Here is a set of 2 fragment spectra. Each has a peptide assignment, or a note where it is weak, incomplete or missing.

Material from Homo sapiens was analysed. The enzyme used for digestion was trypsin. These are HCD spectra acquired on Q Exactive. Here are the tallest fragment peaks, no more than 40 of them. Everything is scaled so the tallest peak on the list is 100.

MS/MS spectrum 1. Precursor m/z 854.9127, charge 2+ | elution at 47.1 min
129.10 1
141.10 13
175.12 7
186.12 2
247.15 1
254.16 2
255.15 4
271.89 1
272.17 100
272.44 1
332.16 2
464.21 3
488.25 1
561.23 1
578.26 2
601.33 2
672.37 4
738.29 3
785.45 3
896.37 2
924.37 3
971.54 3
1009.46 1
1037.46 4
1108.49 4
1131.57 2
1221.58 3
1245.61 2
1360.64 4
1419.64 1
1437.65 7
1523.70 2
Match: K[Carbamidomethyl]YDNC[Carbamidomethyl]WLALTDPR (65%) or [Carbamidomethyl]-KYDNC[Carbamidomethyl]WLALTDPR (20%)
Protein match: Phosphoenolpyruvate carboxykinase, cytosolic [GTP] (PCK1, P35558)
Location: 71-83
Fragment annotation for the first candidate: 175.12 [y1], 254.16 [y2-H2O], 255.15 [y2-NH3], 272.17 [y2], 332.16 [b2-NH3], 464.21 [b3], 488.25 [y4], 561.23 [b4-NH3], 578.26 [b4], 601.33 [y5], 672.37 [y6], 738.29 [b5], 785.45 [y7], 896.37 [a6], 924.37 [b6], 971.54 [y8], 1009.46 [a7], 1037.46 [b7], 1108.49 [b8], 1131.57 [y9], 1221.58 [b9], 1245.61 [y10], 1360.64 [y11], 1419.64 [b11-H2O], 1437.65 [b11], 1523.70 [y12]

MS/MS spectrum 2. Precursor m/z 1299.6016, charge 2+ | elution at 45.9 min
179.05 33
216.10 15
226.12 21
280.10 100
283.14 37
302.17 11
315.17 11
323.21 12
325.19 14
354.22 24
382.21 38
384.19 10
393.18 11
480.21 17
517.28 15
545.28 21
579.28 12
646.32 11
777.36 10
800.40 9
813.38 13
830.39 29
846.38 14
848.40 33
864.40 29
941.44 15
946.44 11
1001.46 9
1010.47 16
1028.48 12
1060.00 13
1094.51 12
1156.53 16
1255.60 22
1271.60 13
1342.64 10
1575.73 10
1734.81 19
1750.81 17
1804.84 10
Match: GPQVYTMAPPKEEM[Oxidation]TQSQVSITC[Carbamidomethyl] (75%) or GPQVYTMAP[Oxidation]PKEEMTQSQVSITC[Carbamidomethyl] (10%) or GPQVYTMAPP[Oxidation]KEEMTQSQVSITC[Carbamidomethyl] (10%)
Fragment annotation for the first candidate: 179.05 [y1], 216.10 [internal QS], 226.12 [internal PQ], 280.10 [y2], 283.14 [b3], 302.17 [internal SIT], 315.17 [internal SQV], 323.21 [internal PPK], 325.19 [internal PQV], 354.22 [a4], 382.21 [b4], 393.18 [y3], 480.21 [y4], 517.28 [a5], 545.28 [b5], 579.28 [y5], 646.32 [b6], 777.36 [b7], 830.39 [b8-H2O], 848.40 [b8], 946.44 [b17++], 1001.46 [b18-H2O++], 1010.47 [b18++], 1060.00 [b19++], 1094.51 [b20-H2O++], 1575.73 [b14], 1750.81 [y15], 1804.84 [b16]